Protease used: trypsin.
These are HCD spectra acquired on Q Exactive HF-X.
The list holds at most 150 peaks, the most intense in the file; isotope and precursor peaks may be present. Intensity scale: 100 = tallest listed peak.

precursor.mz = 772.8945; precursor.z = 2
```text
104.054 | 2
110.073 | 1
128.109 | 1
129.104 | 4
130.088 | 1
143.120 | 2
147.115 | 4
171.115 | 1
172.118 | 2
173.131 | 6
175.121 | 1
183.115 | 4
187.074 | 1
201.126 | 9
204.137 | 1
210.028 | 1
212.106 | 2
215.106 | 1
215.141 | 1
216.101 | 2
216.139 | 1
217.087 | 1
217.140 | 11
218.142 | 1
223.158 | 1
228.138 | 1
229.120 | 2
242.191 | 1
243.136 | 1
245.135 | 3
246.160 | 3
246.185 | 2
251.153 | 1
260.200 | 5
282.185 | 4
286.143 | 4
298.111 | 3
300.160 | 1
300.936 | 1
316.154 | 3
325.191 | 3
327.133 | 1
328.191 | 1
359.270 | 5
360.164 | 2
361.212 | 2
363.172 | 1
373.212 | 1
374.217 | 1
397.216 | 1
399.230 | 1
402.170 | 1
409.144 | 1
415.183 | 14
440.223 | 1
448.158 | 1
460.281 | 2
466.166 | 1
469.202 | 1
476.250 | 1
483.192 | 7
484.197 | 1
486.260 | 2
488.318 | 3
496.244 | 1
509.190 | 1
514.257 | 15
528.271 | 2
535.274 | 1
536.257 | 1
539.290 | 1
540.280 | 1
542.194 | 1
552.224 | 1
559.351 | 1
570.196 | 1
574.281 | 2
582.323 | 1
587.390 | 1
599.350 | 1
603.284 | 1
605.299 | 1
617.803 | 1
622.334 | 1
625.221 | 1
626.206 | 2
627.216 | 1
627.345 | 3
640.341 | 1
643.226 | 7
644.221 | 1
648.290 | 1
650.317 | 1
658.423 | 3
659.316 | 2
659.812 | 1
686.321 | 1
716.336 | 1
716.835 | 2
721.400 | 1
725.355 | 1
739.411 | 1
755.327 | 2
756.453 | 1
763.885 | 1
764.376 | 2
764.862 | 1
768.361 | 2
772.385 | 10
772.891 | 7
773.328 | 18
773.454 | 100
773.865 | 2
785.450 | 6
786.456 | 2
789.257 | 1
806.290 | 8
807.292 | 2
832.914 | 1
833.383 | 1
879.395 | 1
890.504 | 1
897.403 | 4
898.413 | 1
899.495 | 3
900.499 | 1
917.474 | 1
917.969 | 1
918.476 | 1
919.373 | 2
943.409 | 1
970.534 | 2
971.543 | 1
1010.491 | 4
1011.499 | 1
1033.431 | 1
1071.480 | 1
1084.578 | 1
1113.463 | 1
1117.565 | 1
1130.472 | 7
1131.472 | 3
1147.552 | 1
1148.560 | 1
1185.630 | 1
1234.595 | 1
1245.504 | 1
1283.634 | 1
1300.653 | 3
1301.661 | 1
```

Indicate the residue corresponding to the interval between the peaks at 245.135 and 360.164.
The separation is 115.029, consistent with aspartate (D) at residue mass 115.027.

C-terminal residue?
Lysine, K.

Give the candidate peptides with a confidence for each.
1. MIDTNANPEVVDVK | 99%

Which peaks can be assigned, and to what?
104.054 = M immonium, 129.104 = y1-H2O, 130.088 = y1-NH3, 147.115 = y1, 217.140 = a2, 218.142 = a2 13C, 245.135 = b2, 246.185 = y2, 360.164 = b3, 361.212 = y3, 460.281 = y4, 559.351 = y5, 763.885 = precursor-H2O++, 764.376 = precursor-NH3++, 772.891 = precursor++, 785.450 = y7, 786.456 = y7 13C, 899.495 = y8, 900.499 = y8 13C, 970.534 = y9, 971.543 = y9 13C, 1084.578 = y10, 1185.630 = y11, 1283.634 = y12-NH3, 1300.653 = y12, 1301.661 = y12 13C

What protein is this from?
Small ribosomal subunit protein uS2 (rpsB, A0ABS7V4V1, Leuconostoc gelidum), residues 186 to 199; it is shared, with other genes numbering 1.

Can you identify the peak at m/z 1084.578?
At m/z 1084.578 the ion is y10, which denotes the last 10 residues (NANPEVVDVK), charge 1+.

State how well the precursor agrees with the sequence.
Theoretical m/z 772.8849; mass error +12.4 ppm.